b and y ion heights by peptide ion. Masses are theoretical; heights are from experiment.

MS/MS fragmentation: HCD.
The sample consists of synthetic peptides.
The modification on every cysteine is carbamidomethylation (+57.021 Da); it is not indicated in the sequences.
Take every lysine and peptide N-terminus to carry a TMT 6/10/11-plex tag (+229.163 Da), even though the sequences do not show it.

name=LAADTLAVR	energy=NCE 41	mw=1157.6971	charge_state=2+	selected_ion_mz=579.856
| peak_mz | Intensity | Ion |
| ----- | ----- | ----- |
| 175.119 | 100 | y1 |
| 274.187 | 7 | y2 |
| 343.254 | 26 | b1 |
| 345.224 | 7 | y3 |
| 414.291 | 20 | b2 |
| 458.309 | 6 | y4 |
| 485.328 | 13 | b3 |
| 559.356 | 78 | y5 |
| 600.355 | 70 | b4 |
| 674.383 | 7 | y6 |
| 701.403 | 65 | b5 |
| 745.420 | 8 | y7 |
| 814.487 | 30 | b6 |
| 816.457 | 27 | y8 |
| 885.524 | 25 | b7 |

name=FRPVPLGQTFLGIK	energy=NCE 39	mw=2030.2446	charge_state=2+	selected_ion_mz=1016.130
| peak_mz | Intensity | Ion |
| ----- | ----- | ----- |
| 376.276 | 100 | y1 |
| 377.239 | 9 | b1 |
| 489.360 | 20 | y2 |
| 533.340 | 21 | b2 |
| 546.381 | 42 | y3 |
| 613.366 | 11 | b9++ |
| 659.465 | 16 | y4 |
| 686.901 | 6 | b10++ |
| 729.461 | 6 | b4 |
| 743.443 | 7 | b11++ |
| 771.953 | 17 | b12++ |
| 806.534 | 10 | y5 |
| 907.581 | 8 | y6 |
| 1302.798 | 19 | y10 |
| 1498.919 | 9 | y12 |
| 1542.899 | 5 | b12 |

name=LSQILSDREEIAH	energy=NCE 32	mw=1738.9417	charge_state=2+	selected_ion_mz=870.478
| peak_mz | Intensity | Ion |
| ----- | ----- | ----- |
| 156.077 | 100 | y1 |
| 227.114 | 30 | y2 |
| 340.198 | 10 | y3 |
| 469.241 | 5 | y4 |
| 636.361 | 8 | b9++ |
| 757.425 | 4 | b11++ |
| 792.943 | 3 | b12++ |
| 1142.673 | 1 | b8 |
| 1271.716 | 5 | b9 |
| 1400.758 | 8 | b10 |
| 1513.842 | 7 | b11 |
| 1584.879 | 13 | b12 |

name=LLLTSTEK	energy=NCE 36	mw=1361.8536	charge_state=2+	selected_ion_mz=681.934
| peak_mz | Intensity | Ion |
| ----- | ----- | ----- |
| 343.254 | 100 | b1 |
| 376.276 | 46 | y1 |
| 456.338 | 90 | b2 |
| 505.318 | 19 | y2 |
| 569.422 | 57 | b3 |
| 606.366 | 21 | y3 |
| 670.470 | 31 | b4 |
| 693.398 | 47 | y4 |
| 757.502 | 13 | b5 |
| 794.446 | 74 | y5 |
| 858.550 | 7 | b6 |
| 907.530 | 55 | y6 |
| 987.592 | 14 | b7 |
| 1020.614 | 54 | y7 |

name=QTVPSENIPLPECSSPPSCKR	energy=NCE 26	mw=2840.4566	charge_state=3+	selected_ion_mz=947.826
| peak_mz | Intensity | Ion |
| ----- | ----- | ----- |
| 175.119 | 6 | y1 |
| 358.229 | 17 | b1 |
| 459.276 | 17 | b2 |
| 487.276 | 25 | y6++ |
| 530.792 | 7 | y7++ |
| 558.345 | 100 | b3 |
| 574.308 | 2 | y8++ |
| 654.324 | 17 | y9++ |
| 655.398 | 3 | b4 |
| 742.430 | 5 | b5 |
| 767.371 | 87 | y11++ |
| 823.913 | 2 | y12++ |
| 871.472 | 16 | b6 |
| 872.440 | 99 | y13++ |
| 876.492 | 4 | y5 |
| 928.982 | 6 | y14++ |
| 973.545 | 20 | y6 |
| 985.515 | 46 | b7 |
| 986.003 | 8 | y15++ |
| 1050.524 | 3 | y16++ |
| 1060.577 | 6 | y7 |
| 1098.599 | 55 | b8 |
| 1142.567 | 89 | y18++ |
| 1147.609 | 7 | y8 |
| 1192.101 | 9 | y19++ |
| 1195.652 | 2 | b9 |
| 1242.625 | 13 | y20++ |
| 1307.640 | 9 | y9 |
| 1308.736 | 25 | b10 |
| 1334.180 | 5 | b20++ |
| 1533.735 | 30 | y11 |
| 1646.819 | 3 | y12 |
| 1743.872 | 15 | y13 |

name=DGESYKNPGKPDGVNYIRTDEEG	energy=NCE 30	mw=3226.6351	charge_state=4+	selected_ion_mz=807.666
| peak_mz | Intensity | Ion |
| ----- | ----- | ----- |
| 345.197 | 10 | b1 |
| 402.219 | 1 | b2 |
| 531.261 | 6 | b3 |
| 569.811 | 10 | b6++ |
| 588.668 | 25 | b10+++ |
| 618.293 | 3 | b4 |
| 626.832 | 21 | b7++ |
| 659.361 | 100 | b12+++ |
| 675.359 | 2 | b8++ |
| 678.368 | 3 | b13+++ |
| 703.869 | 3 | b9++ |
| 706.300 | 1 | y6 |
| 711.391 | 6 | b14+++ |
| 749.406 | 8 | b15+++ |
| 781.357 | 2 | b5 |
| 816.436 | 2 | y18+++ |
| 819.384 | 2 | y7 |
| 841.455 | 4 | b17+++ |
| 870.790 | 1 | y19+++ |
| 882.498 | 2 | b10++ |
| 899.801 | 2 | y20+++ |
| 911.463 | 6 | y14++ |
| 939.973 | 1 | y15++ |
| 961.822 | 4 | y22+++ |
| 965.513 | 1 | b20+++ |
| 982.448 | 2 | y8 |
| 988.500 | 7 | y16++ |
| 1045.521 | 2 | y17++ |
| 1096.491 | 3 | y9 |
| 1252.580 | 20 | y11 |
| 1464.660 | 7 | y13 |

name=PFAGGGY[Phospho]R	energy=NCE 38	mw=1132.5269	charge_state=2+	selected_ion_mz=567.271
| peak_mz | Intensity | Ion |
| ----- | ----- | ----- |
| 175.119 | 100 | y1 |
| 418.149 | 7 | y2 |
| 474.291 | 67 | b2 |
| 475.170 | 7 | y3 |
| 532.192 | 31 | y4 |
| 545.328 | 51 | b3 |
| 589.213 | 70 | y5 |
| 602.350 | 39 | b4 |
| 659.371 | 36 | b5 |
| 660.250 | 68 | y6 |
| 716.393 | 86 | b6 |
| 807.319 | 43 | y7 |

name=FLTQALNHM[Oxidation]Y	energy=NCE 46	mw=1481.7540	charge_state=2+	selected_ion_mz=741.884
| peak_mz | Intensity | Ion |
| ----- | ----- | ----- |
| 182.081 | 2 | y1 |
| 329.117 | 4 | y2 |
| 377.239 | 82 | b1 |
| 466.175 | 3 | y3 |
| 490.323 | 69 | b2 |
| 591.370 | 65 | b3 |
| 719.429 | 100 | b4 |
| 790.466 | 89 | b5 |
| 903.550 | 22 | b6 |
| 1017.593 | 14 | b7 |